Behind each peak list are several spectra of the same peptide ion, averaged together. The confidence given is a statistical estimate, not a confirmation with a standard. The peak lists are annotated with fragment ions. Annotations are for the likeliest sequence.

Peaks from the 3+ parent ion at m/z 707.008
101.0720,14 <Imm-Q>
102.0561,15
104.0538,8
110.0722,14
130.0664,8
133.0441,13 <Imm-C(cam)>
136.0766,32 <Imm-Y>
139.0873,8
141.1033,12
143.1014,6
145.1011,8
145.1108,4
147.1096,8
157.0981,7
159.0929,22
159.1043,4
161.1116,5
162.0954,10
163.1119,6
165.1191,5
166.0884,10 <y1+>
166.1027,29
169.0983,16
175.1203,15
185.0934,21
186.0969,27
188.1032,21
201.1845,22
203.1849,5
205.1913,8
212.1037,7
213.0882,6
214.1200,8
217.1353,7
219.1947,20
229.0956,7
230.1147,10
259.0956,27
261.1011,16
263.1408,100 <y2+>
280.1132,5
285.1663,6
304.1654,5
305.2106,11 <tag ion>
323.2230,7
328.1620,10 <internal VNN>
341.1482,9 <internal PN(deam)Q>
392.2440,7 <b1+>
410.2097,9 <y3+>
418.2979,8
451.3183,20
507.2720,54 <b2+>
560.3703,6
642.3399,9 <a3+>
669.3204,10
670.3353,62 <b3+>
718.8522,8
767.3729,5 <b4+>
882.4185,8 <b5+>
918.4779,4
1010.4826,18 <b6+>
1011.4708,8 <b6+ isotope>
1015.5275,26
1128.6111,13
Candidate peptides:
#1 (itraq8)-SDYPN(deam)QVNNVLC(cam)FPF - 0.80
#2 (itraq8)-SDYPNQVN(deam)NVLC(cam)FPF - 0.10
#3 (itraq8)-SDYPNQVNN(deam)VLC(cam)FPF - 0.05
Positional isomers that this scan does not fully resolve.
Protein match: NADP-dependent malic enzyme (maeB, P76558)
Residues: 312-326
Species: Escherichia coli

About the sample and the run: The biological material was derived from Escherichia coli. Precursors were fragmented using HCD.